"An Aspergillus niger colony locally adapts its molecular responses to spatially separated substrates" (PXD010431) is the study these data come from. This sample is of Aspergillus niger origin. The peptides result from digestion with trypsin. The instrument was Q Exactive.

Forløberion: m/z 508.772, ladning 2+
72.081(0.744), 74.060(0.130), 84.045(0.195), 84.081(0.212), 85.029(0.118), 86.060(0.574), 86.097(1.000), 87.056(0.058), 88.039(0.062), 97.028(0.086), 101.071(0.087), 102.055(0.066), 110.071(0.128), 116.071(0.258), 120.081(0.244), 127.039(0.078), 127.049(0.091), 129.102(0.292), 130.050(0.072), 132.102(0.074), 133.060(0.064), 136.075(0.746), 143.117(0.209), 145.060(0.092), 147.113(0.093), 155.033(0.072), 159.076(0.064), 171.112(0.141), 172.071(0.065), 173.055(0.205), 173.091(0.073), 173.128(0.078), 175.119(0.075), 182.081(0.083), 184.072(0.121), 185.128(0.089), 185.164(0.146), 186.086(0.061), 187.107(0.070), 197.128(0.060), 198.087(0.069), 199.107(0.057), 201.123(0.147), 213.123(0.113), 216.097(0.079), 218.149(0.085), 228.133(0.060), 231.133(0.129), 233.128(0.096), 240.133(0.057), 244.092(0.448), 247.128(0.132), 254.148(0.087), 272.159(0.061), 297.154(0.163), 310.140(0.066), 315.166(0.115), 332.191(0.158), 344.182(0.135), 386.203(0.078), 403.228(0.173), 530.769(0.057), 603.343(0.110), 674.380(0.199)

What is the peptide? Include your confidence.
* GDAVASIANAK | 99%

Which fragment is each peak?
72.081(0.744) Imm-V, 74.060(0.130) ?, 84.045(0.195) ?, 84.081(0.212) Imm-K-NH3, 85.029(0.118) ?, 86.060(0.574) ?, 86.097(1.000) Imm-L/I, 87.056(0.058) Imm-N, 88.039(0.062) Imm-D, 97.028(0.086) ?, 101.071(0.087) ?, 102.055(0.066) ?, 110.071(0.128) ?, 116.071(0.258) ?, 120.081(0.244) ?, 127.039(0.078) ?, 127.049(0.091) ?, 129.102(0.292) y1-H2O, 130.050(0.072) ?, 132.102(0.074) ?, 133.060(0.064) ?, 136.075(0.746) ?, 143.117(0.209) ?, 145.060(0.092) a2, 147.113(0.093) y1, 155.033(0.072) ?, 159.076(0.064) ?, 171.112(0.141) ?, 172.071(0.065) ?, 173.055(0.205) b2, 173.091(0.073) ?, 173.128(0.078) ?, 175.119(0.075) ?, 182.081(0.083) ?, 184.072(0.121) ?, 185.128(0.089) ?, 185.164(0.146) ?, 186.086(0.061) ?, 187.107(0.070) ?, 197.128(0.060) ?, 198.087(0.069) ?, 199.107(0.057) ?, 201.123(0.147) y2-NH3, 213.123(0.113) ?, 216.097(0.079) a3, 218.149(0.085) y2, 228.133(0.060) ?, 231.133(0.129) ?, 233.128(0.096) ?, 240.133(0.057) ?, 244.092(0.448) b3, 247.128(0.132) ?, 254.148(0.087) int ASI-H2O, 272.159(0.061) int ASI, 297.154(0.163) ?, 310.140(0.066) ?, 315.166(0.115) y3-NH3, 332.191(0.158) y3, 344.182(0.135) ?, 386.203(0.078) y4-NH3, 403.228(0.173) y4, 530.769(0.057) ?, 603.343(0.110) y6, 674.380(0.199) y7

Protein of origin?
Probable glucan endo-1,3-beta-glucosidase eglC (eglC, A2QH21), residues 250 to 260.